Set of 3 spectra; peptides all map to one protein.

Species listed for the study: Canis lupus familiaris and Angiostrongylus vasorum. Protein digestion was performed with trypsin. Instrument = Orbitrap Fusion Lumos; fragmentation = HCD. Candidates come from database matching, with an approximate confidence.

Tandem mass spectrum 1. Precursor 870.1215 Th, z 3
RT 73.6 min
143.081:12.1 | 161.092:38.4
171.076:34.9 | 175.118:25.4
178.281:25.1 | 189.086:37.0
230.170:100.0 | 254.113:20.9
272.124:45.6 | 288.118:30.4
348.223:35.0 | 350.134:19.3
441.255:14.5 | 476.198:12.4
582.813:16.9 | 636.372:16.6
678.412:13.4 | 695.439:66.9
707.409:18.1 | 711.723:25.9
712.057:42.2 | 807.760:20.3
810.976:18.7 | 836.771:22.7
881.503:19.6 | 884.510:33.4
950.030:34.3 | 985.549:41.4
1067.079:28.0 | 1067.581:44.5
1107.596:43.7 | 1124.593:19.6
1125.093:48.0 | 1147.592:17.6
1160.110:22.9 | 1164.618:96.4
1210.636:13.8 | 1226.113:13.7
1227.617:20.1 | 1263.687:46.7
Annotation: {"175.118": "y1 +R", "695.439": "y3 +K[TMT6plex]Y", "348.223": "y3 2+", "881.503": "y5 +AD", "441.255": "y5 2+", "1107.596": "y7 +PE", "1164.618": "y8 +G", "582.813": "y8 2+", "1263.687": "y9 +V", "810.976": "y10 2+ +K[TMT6plex]", "884.510": "y11 2+ +F", "950.030": "y12 2+ +M", "985.549": "y13 2+ +A", "1067.079": "y14 2+ +Y", "1124.593": "y15 2+ +D", "1160.110": "y16 2+ +A", "1210.636": "y17 2+ +T", "189.086": "b2 +TS", "476.198": "b5 +TAD", "678.412": "y3-NH3", "1147.592": "y8-NH3", "171.076": "b2-H2O", "272.124": "b3-H2O", "161.092": "a2", "288.118": "internal TAD", "350.134": "internal ADY", "636.372": "internal MFK[TMT6plex]", "707.409": "internal AMFK[TMT6plex]", "230.170": "tag ion", "1067.581": "y14 2+ isotope", "1125.093": "y15 2+ isotope"}
Possible identities:
1. TSTADYAMFK[TMT6plex]VGPEADK[TMT6plex]YR (prob. 99%)

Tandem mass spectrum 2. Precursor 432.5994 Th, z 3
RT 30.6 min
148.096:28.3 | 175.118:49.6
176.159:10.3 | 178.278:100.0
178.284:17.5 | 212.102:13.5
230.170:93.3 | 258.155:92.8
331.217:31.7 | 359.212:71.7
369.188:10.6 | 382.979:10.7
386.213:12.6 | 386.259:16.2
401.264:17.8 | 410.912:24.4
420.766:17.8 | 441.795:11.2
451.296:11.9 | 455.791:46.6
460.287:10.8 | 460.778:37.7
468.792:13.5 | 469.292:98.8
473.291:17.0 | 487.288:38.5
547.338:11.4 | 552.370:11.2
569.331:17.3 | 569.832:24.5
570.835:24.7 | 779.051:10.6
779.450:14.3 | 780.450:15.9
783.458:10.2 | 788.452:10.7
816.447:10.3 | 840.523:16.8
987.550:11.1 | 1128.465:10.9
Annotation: {"175.118": "y1 +R", "386.213": "y3 +PN", "840.523": "y5 +PK[TMT6plex]", "420.766": "y5 2+", "469.292": "y6 2+ +P", "359.212": "b1 +[TMT6plex]-E", "455.791": "b4 2+ +PPK[TMT6plex]", "369.188": "y3-NH3", "460.778": "y6-NH3 2+", "331.217": "a1", "552.370": "internal PPK[TMT6plex]", "230.170": "tag ion"}
Possible identities:
1. [TMT6plex]-EPPK[TMT6plex]PNR (prob. 95%)

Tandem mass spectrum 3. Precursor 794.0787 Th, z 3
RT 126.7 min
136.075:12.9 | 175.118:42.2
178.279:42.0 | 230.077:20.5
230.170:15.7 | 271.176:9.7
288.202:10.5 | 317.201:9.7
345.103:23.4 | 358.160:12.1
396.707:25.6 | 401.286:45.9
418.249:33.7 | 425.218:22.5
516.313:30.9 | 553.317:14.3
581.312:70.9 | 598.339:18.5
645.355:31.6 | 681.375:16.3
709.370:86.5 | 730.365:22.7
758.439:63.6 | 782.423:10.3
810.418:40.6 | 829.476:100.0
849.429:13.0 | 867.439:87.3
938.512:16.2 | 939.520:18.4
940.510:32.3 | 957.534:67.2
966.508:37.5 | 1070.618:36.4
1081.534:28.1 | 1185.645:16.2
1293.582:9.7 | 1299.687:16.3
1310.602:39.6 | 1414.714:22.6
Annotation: {"175.118": "y1 +R", "288.202": "y2 +L", "401.286": "y3 +L", "516.313": "y4 +D", "645.355": "y5 +E", "758.439": "y6 +L", "829.476": "y7 +A", "957.534": "y8 +Q", "1070.618": "y9 +L", "1185.645": "y10 +D", "1299.687": "y11 +N", "1414.714": "y12 +D", "317.201": "b1 +[TMT6plex]-S", "418.249": "b2 +T", "581.312": "b3 +Y", "709.370": "b4 +Q", "810.418": "b5 +T", "867.439": "b6 +G", "966.508": "b7 +V", "1081.534": "b8 +D", "1310.602": "b10 +ND", "271.176": "y2-NH3", "939.520": "y8-H2O", "940.510": "y8-NH3", "849.429": "b6-H2O", "1293.582": "b10-NH3", "553.317": "a3", "681.375": "a4", "782.423": "a5", "938.512": "a7", "230.077": "internal DN", "345.103": "internal DND", "358.160": "internal LED", "136.075": "Y immonium", "230.170": "tag ion"}
Possible identities:
1. [TMT6plex]-STYQTGVDNDLQALEDLLR (prob. 99%)

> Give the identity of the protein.
Fibrinogen gamma chain (FGG, A0A8P0TNR1, Canis lupus).

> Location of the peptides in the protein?
STYQTGVDNDLQALEDLLR (56-74), EPPKPNR (98-104), TSTADYAMFKVGPEADKYR (283-301).

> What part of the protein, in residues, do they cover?
Sequence coverage: 45/445 residues, 10%.